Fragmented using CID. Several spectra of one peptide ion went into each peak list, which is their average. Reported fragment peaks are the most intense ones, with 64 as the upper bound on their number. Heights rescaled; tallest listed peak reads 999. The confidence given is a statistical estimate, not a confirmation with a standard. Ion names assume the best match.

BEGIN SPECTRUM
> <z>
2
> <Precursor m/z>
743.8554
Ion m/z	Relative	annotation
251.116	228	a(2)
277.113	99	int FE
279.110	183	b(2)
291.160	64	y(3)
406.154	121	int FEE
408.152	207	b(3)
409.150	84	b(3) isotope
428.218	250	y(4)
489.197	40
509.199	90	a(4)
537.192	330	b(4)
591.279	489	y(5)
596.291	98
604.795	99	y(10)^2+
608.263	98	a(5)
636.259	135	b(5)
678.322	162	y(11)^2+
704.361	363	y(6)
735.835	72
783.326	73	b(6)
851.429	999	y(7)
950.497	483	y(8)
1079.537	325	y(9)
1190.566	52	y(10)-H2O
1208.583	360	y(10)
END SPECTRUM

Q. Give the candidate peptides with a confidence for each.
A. MFEEVFIYHGSK
Assignment confidence: 0.99
Competing matches: n/a

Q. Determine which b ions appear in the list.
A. b2, b3, b4, b5 and b6.

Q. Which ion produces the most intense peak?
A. The annotation at m/z 851.429 is y(7), which stands for the last 7 residues (FIYHGSK), charge 1+.

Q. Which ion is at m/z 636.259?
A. m/z 636.259 is due to b(5), that is, the first 5 residues (MFEEV), charge 1+.